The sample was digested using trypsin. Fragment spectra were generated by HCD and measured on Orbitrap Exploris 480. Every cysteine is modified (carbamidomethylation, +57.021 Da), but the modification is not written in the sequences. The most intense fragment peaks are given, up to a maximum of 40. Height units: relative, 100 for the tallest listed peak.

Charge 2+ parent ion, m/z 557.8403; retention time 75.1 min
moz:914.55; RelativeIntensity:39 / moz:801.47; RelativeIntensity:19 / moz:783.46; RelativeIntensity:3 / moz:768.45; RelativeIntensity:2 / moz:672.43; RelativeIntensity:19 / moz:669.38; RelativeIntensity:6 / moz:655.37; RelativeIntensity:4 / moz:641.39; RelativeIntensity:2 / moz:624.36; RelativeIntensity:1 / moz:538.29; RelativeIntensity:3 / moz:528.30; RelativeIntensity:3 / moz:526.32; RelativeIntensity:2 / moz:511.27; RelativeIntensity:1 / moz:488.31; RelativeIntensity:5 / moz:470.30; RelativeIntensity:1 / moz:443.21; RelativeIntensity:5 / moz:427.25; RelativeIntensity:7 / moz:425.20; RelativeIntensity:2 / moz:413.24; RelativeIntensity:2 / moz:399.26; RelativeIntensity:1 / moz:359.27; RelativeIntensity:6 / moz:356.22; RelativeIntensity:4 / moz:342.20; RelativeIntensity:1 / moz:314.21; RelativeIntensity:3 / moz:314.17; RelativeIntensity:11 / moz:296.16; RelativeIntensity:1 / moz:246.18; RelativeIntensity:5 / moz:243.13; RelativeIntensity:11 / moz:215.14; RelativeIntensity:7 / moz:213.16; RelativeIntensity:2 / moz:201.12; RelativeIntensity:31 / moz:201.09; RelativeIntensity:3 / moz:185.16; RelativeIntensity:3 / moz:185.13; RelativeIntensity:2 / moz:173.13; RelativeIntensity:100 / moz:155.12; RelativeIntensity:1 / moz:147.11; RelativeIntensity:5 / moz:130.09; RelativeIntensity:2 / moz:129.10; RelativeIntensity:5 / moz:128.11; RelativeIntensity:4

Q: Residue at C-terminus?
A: K = lysine.

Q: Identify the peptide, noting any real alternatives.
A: TVLELAELVK
Certainty: 0.99
Alternatives: none

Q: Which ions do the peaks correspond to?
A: a2 (173.13), y8 (914.55), b2 (201.12), y6 (672.43), y7 (801.47), int(LE) (243.13), int(ELA) (314.17), int(LE-CO) (215.14), int(LELA) (427.25), y3 (359.27), int(ELAE) (443.21), y1 (147.11), y4 (488.31), y1-H2O (129.10), y2 (246.18), int(LEL) (356.22), y7-H2O (783.46), int(AE) (201.09), b3 (314.21), int(VL-CO) (185.16), int(AELV) (413.24), y1-NH3 (130.09), int(VL) (213.16), int(LA) (185.13), int(VLE) (342.20), y4-H2O (470.30), int(ELA-H2O) (296.16)

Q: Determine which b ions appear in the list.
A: b2 and b3.

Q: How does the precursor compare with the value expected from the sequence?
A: The expected m/z is 557.8395, making the error +1.4 ppm.